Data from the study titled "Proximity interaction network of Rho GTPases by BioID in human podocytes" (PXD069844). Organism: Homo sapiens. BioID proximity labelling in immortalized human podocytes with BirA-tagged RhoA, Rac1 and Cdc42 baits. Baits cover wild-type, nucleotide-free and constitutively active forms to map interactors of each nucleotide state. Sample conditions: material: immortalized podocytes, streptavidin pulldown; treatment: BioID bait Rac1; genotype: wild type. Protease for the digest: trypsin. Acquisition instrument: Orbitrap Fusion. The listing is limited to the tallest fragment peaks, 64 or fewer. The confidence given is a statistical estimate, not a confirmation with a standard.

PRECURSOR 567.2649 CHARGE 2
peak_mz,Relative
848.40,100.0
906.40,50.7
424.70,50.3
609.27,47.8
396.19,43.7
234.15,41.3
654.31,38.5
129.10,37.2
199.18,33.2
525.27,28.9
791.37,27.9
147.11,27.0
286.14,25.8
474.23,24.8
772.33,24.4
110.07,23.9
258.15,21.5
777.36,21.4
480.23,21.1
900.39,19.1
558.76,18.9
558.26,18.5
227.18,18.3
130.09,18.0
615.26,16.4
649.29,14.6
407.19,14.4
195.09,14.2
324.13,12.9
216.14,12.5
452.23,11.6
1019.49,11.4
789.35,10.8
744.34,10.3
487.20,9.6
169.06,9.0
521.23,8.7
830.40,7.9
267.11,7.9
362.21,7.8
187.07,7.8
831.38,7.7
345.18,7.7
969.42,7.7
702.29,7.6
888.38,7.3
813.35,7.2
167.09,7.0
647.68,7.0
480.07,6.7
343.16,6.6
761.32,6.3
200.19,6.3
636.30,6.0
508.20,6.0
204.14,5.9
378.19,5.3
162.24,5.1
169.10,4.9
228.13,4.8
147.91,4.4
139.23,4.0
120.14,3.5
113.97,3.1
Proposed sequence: (fo)-SAVGHEYQSK
Certainty: strong, 90%
PTMs: formylation on the N-terminus; Molecular formula: C48H72N14O18; Matched intensity: 73%; Bond coverage: 8 of 9; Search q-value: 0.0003; From protein: Src substrate cortactin (CTTN, Q14247); Residues: 98-107; Residues whose order the peaks leave open: S1-A2
Peaks accounted for: {"147.11": "y1", "234.15": "y2", "362.21": "y3", "525.27": "y4", "654.31": "y5", "791.37": "y6", "396.19": "y6²⁺", "848.40": "y7", "424.70": "y7²⁺", "474.23": "y8²⁺", "187.07": "b2", "286.14": "b3", "343.16": "b4", "480.23": "b5", "609.27": "b6", "772.33": "b7", "900.39": "b8", "129.10": "y1-H2O", "130.09": "y1-NH3", "216.14": "y2-H2O", "345.18": "y3-NH3", "636.30": "y5-H2O", "830.40": "y7-H2O", "169.06": "b2-H2O", "969.42": "b9-H2O", "258.15": "a3", "452.23": "a5", "744.34": "a7", "558.26": "p-H2O²⁺", "558.76": "p-NH3²⁺", "167.09": "internal GH-CO", "195.09": "internal GH", "267.11": "internal HE", "324.13": "internal GHE", "487.20": "internal GHEY", "110.07": "imm(H)"}